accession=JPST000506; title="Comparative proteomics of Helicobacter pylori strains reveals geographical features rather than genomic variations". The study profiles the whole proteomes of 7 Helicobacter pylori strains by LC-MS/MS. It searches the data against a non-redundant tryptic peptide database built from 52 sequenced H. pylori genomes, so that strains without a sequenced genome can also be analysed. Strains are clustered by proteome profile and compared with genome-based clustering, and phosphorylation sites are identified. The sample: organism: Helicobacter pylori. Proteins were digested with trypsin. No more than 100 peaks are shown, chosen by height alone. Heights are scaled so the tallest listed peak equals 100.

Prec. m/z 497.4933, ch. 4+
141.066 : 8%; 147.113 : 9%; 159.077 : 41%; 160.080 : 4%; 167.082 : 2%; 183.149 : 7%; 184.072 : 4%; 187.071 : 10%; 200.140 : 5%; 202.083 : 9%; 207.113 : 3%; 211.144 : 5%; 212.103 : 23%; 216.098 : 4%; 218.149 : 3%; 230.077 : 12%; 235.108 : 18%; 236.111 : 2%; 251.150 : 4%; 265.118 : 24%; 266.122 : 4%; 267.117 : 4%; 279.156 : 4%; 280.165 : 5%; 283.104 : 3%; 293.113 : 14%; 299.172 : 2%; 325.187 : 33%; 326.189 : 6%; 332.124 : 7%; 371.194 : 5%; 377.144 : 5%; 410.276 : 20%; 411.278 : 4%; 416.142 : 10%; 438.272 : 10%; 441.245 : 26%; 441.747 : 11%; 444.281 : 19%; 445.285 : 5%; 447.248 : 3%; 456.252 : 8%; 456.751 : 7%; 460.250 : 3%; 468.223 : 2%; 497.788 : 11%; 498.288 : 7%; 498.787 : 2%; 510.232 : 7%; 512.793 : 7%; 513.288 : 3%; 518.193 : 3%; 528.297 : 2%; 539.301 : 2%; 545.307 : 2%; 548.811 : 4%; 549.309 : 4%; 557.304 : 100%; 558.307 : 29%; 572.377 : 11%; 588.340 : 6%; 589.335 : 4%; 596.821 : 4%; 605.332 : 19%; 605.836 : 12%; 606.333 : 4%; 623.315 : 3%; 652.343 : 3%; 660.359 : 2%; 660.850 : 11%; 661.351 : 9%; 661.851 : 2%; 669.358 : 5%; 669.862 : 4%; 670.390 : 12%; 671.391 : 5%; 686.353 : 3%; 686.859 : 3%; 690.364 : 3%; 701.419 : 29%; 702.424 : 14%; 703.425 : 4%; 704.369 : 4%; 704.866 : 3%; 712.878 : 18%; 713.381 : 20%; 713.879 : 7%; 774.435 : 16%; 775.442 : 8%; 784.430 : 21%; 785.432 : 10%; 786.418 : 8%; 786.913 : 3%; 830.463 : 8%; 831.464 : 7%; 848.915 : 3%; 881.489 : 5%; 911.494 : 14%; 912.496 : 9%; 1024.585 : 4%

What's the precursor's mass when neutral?
1985.944 Da, where the mass equals 4 times (m/z − 1.00728).

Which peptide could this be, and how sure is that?
DANDFSQNALHSDKPSLK
How sure: firm, 99%

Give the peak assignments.
- 147.11: y1
- 159.08: a2
- 160.08: a2 M+1
- 187.07: b2
- 283.10: b3-H2O
- 299.17: int(NAL)
- 377.14: int(NDF)
- 416.14: b4
- 444.28: y4
- 445.29: y4 M+1
- 447.25: y8-H2O 2+
- 456.25: y8 2+
- 456.75: y8 2+ M+1
- 468.22: int(HSDK)
- 512.79: y9 2+
- 572.38: y5
- 596.82: y11-NH3 2+
- 605.33: y11 2+
- 605.84: y11 2+ M+1
- 606.33: y11 2+ M+2
- 660.36: y12-H2O 2+
- 660.85: y12-NH3 2+
- 661.35: y12-NH3 2+ M+1
- 661.85: y12-NH3 2+ M+2
- 669.36: y12 2+
- 669.86: y12 2+ M+1
- 704.37: y13-NH3 2+
- 704.87: y13-NH3 2+ M+1
- 712.88: y13 2+
- 713.38: y13 2+ M+1
- 713.88: y13 2+ M+2
- 774.44: y7
- 775.44: y7 M+1
- 786.42: y14 2+
- 786.91: y14 2+ M+1
- 911.49: y8
- 912.50: y8 M+1
- 1024.59: y9
Another precursor seems to contribute: LPNIPSTPR, 2+, precursor 497.79. Ions: b2 211.14, b3 325.19, b4 438.27, y4 460.25, y5 557.30, y6 670.39, y7 784.43, y8 881.49